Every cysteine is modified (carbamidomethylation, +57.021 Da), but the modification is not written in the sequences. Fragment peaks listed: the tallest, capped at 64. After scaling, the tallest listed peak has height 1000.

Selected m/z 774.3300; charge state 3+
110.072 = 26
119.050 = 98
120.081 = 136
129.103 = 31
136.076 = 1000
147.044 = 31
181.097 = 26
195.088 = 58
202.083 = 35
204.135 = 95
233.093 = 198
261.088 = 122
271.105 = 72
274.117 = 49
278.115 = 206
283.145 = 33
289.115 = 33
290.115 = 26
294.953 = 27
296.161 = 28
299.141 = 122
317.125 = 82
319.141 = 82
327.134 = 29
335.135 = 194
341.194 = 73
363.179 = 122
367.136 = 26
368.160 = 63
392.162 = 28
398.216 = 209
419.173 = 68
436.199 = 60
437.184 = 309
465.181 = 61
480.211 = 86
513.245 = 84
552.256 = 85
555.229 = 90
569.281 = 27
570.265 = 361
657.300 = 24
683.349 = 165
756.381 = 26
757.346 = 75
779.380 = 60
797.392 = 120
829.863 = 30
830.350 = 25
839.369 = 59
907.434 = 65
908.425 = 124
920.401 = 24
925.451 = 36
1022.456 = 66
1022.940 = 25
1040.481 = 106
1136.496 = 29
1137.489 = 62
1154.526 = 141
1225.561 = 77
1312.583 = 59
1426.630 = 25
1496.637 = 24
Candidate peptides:
  YNGFYYSNSANDQNLGN[Deamidated]GHGK (0.90)
PTMs: deamidation on N17
Formula: C100H137N29O36
Calculated monoisotopic mass: 2319.9781 Da
Error: -4.3 ppm
Matched intensity: 71%
Bond coverage: 16 of 20
Protein match: Hyaluronan and proteoglycan link protein 3 (HAPLN3, Q96S86)
Taxon: Homo sapiens
Measured neutral mass: 2319.968 Da
Stretches of unproven order: Y1-N2, Y5-S7, G20-K21
Peak annotations: y2 +GK (204.14), y3 +H (341.19), y4 +G (398.22), y5 +N[Deamidated] (513.25), y6 +G (570.27), y7 +L (683.35), y8 +N (797.39), y9 +Q (925.45), y10 +D (1040.48), y11 +N (1154.53), y12 +A (1225.56), y13 +S (1312.58), y14 +N (1426.63), y17++ +YYS (920.40), y19++ +GF (1022.46), b2 +YN (278.12), b3 +G (335.14), y1-H2O (129.10), y9-NH3 (908.43), y11-NH3 (1137.49), y15-NH3 (1496.64), y16-H2O++ (829.86), y16-NH3++ (830.35), b2-NH3 (261.09), b3-H2O (317.13), b4-NH3 (465.18), internal GH (195.09), internal SN (202.08), internal SNS-H2O (271.11), internal SNS (289.12), internal YY-CO (299.14), internal NGF (319.14), internal YY (327.13), internal GN[Deamidated]GH (367.14), internal GFY (368.16), imm. H (110.07), imm. F (120.08), imm. Y (136.08)

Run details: The sample derives from Homo sapiens. Acquired with HCD fragmentation.